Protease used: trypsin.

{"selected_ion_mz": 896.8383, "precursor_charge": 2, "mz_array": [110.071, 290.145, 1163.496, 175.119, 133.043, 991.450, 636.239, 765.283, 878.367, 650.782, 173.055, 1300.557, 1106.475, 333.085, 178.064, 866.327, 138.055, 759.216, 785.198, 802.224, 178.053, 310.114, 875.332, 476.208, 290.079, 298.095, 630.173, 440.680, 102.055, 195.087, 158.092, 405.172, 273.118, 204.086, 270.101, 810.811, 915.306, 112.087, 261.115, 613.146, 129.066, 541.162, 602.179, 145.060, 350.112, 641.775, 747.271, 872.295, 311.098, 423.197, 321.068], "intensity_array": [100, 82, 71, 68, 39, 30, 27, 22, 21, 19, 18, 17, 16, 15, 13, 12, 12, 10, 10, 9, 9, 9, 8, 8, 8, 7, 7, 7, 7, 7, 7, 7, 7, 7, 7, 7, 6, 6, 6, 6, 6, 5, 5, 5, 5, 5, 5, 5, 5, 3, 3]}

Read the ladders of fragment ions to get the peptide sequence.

The precursor's neutral mass is 1791.662 Da, given m/z 896.8383 and charge 2+.

With water plus a proton (19.018) as the starting point, the y ladder from the C-terminus reads:
y1 175.119: +156.101 = R
y2 290.145: +115.026 = D
y3 405.172: +115.027 = D
y4 476.208: +71.036 = A
y5 636.239: +160.031 = C(+57.02)
y6 765.283: +129.044 = E
y7 878.367: +113.084 = L/I
y8 991.450: +113.083 = L/I
y9 1106.475: +115.025 = D
y10 1163.496: +57.021 = G
y11 1300.557: +137.061 = H
Step from the final y ion to the whole peptide (MH+): 492.11 = residues not identified by this step

Series: b; read from: N-terminus; start: a proton (1.007):
b? 173.055: +172.048 = a gap that may be D + G (this step gives no order)
b? 333.085: +160.030 = C(+57.02)
b? 630.173: +297.088 = a gap that may be C(+57.02) + H (this step gives no order)
b? 802.224: +172.051 = a gap that may be D + G (this step gives no order)
b? 915.306: +113.082 = L/I

From b 333.085, y 1300.557 and the neutral mass: 160.03 = C(+57.02)

Putting the steps together: <172.048>C[Carbamidomethyl]C[Carbamidomethyl]HGDLLEC[Carbamidomethyl]ADDR. This is not a full sequence. L stands for leucine or isoleucine, which have the same mass.

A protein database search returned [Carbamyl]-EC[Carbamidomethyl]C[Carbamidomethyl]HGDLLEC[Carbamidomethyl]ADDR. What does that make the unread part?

172.048 = [Carbamyl]-E (calculated 172.048)
Peptide mass: 1791.661 Da (calculated).

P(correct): 90%
Ions assigned:
  102.055 immonium E
  110.071 immonium H
  112.087 immonium R-17
  133.043 immonium C(cam)
  145.060 a1
  158.092 y1-17
  173.055 b1
  175.119 y1
  195.087 HG internal
  270.101 C[Carbamidomethyl]H-28 internal
  273.118 y2-17
  290.079 EC[Carbamidomethyl] internal
  290.145 y2
  298.095 C[Carbamidomethyl]H internal
  310.114 HGD internal
  321.068 C[Carbamidomethyl]C[Carbamidomethyl] internal
  333.085 b2
  405.172 y3
  423.197 HGDL internal
  476.208 y4
  602.179 a4
  630.173 b4
  636.239 y5
  641.775 y11-18^2
  650.782 y11^2
  747.271 y6-18
  765.283 y6
  802.224 b6
  810.811 y13^2
  878.367 y7
  915.306 b7
  991.450 y8
  1106.475 y9
  1163.496 y10
  1300.557 y11